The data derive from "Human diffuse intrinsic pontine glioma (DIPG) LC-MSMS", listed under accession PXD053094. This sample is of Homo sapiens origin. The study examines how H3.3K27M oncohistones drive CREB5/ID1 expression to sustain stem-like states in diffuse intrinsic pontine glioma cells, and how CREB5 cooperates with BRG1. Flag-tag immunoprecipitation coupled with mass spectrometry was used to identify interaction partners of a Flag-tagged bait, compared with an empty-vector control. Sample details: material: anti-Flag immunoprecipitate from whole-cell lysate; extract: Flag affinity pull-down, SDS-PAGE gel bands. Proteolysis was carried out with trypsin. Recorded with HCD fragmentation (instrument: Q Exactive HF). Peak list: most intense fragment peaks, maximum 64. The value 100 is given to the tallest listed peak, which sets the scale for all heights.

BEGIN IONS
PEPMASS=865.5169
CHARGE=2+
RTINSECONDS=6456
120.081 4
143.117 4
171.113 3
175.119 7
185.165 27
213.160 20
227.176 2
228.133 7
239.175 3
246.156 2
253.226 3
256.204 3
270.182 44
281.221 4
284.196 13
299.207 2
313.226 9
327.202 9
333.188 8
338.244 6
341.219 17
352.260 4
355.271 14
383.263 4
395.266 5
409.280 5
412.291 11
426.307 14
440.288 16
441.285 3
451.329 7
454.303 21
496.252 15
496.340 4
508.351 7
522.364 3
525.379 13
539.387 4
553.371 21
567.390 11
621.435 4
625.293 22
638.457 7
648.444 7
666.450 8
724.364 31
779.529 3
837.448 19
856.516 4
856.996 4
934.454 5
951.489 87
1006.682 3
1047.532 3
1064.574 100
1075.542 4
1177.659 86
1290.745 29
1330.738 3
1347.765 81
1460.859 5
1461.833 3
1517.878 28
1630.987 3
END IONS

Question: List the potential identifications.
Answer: VLGLGLLINLVEYSAR, secure, 99%

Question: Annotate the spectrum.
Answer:
175.119,y1
246.156,y2
333.188,y3
496.252,y4
625.293,y5
724.364,y6
837.448,y7
951.489,y8
1064.574,y9
1177.659,y10
1290.745,y11
1347.765,y12
1460.859,y13
1517.878,y14
213.160,b2
270.182,b3
383.263,b4
440.288,b5
553.371,b6
666.450,b7
934.454,y8-NH3
1330.738,y12-NH3
648.444,b7-H2O
185.165,a2
355.271,a4
412.291,a5
525.379,a6
638.457,a7
856.516,p-H2O²⁺
856.996,p-NH3²⁺
143.117,int LG-CO
171.113,int LG
227.176,int LL
228.133,int IN
284.196,int LGL
327.202,int NLV
341.219,int LIN
454.303,int LLIN

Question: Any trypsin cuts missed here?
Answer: None were missed.